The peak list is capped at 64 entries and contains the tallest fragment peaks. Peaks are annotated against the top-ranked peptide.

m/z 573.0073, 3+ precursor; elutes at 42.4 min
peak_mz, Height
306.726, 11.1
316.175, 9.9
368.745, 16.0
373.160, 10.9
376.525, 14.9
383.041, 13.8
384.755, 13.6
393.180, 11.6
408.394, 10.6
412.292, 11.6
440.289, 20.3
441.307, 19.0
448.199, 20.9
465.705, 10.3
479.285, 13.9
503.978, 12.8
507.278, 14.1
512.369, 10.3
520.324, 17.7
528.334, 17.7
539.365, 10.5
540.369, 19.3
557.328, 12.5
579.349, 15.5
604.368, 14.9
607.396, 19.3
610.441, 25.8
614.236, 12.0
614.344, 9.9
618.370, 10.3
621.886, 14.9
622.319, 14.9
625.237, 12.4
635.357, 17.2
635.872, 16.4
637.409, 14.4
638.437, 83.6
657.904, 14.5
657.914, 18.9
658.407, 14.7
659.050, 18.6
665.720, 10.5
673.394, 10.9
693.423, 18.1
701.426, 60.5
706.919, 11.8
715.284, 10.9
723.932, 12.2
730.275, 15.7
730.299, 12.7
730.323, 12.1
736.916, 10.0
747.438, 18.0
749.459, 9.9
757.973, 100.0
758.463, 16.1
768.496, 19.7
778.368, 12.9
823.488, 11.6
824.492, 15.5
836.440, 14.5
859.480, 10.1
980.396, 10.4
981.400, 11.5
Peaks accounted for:
768.50 → y7
384.76 → y7^2+
607.40 → y11^2+
657.91 → y12^2+ +T
701.43 → y13^2+ +S
757.97 → y14^2+ +L
823.49 → y15^2+ +M
316.18 → b3 +AML
836.44 → b8
736.92 → b14^2+
749.46 → y14-NH3^2+
393.18 → int. STGF
412.29 → int. KGIL
637.41 → int. PQKGIL
Candidates, best first: {"AMLSTGFKIPQKGILI": 0.99}
Modifications: none
Formula: C80H137N19O20S
Error: -0.4 ppm
Bonds covered: 8 of 15
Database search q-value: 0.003
Organism: Mus musculus
Observed mass: 1716.000 Da
Order not fixed by the main ion series: G6-K8, P10-I14

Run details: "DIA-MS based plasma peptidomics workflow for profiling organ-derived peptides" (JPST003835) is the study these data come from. Sample origin: Mus musculus. Sample details: material: liver; extract: endogenous peptide extract. Note that the peptides were measured with no protease digestion. For these measurements the instrument was timsTOF HT.